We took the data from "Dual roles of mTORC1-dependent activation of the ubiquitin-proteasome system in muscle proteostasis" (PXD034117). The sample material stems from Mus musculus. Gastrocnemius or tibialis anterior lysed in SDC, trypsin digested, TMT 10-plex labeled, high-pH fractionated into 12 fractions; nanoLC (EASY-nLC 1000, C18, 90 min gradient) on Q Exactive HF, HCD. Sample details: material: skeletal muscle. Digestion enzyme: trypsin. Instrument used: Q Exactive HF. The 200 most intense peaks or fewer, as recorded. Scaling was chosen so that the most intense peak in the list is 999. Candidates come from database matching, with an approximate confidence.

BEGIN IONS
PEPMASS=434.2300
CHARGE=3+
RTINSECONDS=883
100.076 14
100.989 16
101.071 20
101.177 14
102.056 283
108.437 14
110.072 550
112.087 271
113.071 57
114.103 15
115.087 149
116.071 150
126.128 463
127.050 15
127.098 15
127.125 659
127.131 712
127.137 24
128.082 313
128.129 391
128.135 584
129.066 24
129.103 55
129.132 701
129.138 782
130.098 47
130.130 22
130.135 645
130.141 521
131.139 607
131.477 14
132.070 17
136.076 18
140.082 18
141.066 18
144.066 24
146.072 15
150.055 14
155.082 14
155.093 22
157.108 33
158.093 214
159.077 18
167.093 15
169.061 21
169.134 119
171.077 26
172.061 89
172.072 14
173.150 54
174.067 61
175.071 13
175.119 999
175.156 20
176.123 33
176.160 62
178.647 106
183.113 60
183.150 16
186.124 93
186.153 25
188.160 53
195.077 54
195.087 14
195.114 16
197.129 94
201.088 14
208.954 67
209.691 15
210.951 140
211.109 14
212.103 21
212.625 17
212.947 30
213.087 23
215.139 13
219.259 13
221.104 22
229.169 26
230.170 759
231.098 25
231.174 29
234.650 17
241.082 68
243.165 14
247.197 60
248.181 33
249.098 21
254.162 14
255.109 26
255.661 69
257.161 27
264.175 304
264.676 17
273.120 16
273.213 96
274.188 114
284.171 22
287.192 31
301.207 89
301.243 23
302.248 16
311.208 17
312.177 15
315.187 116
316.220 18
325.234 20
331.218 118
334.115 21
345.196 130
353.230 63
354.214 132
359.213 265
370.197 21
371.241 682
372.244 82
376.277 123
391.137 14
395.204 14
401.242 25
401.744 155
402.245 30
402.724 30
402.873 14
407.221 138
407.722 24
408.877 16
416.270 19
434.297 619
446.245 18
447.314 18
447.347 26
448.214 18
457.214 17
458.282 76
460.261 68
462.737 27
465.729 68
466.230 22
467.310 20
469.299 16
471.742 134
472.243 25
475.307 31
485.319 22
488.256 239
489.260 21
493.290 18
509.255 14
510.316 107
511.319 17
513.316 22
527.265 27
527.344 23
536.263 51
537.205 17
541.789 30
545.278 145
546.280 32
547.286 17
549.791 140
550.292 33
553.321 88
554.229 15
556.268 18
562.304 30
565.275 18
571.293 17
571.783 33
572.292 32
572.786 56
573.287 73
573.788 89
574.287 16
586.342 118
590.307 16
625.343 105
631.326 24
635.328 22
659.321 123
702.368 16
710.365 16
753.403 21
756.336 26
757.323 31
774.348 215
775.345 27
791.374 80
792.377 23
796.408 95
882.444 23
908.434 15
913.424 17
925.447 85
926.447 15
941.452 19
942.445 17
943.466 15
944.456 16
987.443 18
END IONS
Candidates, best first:
1. (tmt)-EEGNDRPVR 90%
Modified residues: a TMT 6/10/11-plex tag on the N-terminus
Chemical formula: C50[13C]4H90N17[15N]O19
Precursor mass error: -4.0 ppm
Explained intensity: 67%
Precursor neutral mass: 1299.668 Da
Identified fragments: immonium E = 102.056, immonium R-17 = 112.087, tag reporter = 126.128, tag reporter = 127.125, tag reporter = 127.131, tag reporter = 127.137, tag reporter = 128.129, tag reporter = 128.135, tag reporter = 129.132, tag reporter = 129.138, tag reporter = 130.130, tag reporter = 130.135, tag reporter = 130.141, tag reporter = 131.139, y1-18 = 157.108, y1-17 = 158.093, internal PV-28 = 169.134, internal GN = 172.072, y1 = 175.119, y1 iso1 = 176.123, y3^2 = 186.124, internal PV = 197.129, tag ion = 230.170, tag ion iso1 = 231.174, internal RP = 254.162, y4-17^2 = 255.661, y2-17 = 257.161, y4^2 = 264.175, y4^2 iso1 = 264.676, y2 = 274.188, a1 = 331.218, y3-18 = 353.230, y3-17 = 354.214, b1 = 359.213, y6-17^2 = 370.197, y3 = 371.241, y3 iso1 = 372.244, y7^2 = 407.221, y7^2 iso1 = 407.722, b6-17^2 = 457.214, a2 = 460.261, y8-18^2 = 462.737, b6^2 = 465.729, b6^2 iso1 = 466.230, y8^2 = 471.742, y8^2 iso1 = 472.243, b2 = 488.256, b2 iso1 = 489.260, y4-17 = 510.316, y4-17 iso1 = 511.319, b3-18 = 527.265, y4 = 527.344, b3 = 545.278, b3 iso1 = 546.280, b3 iso2 = 547.286, y5-17 = 625.343, a4 = 631.326, b4 = 659.321, b5-18 = 756.336, b5-17 = 757.323, b5 = 774.348, b5 iso1 = 775.345, y7-17 = 796.408, b6-17 = 913.424, y8-17 = 925.447, y8-17 iso1 = 926.447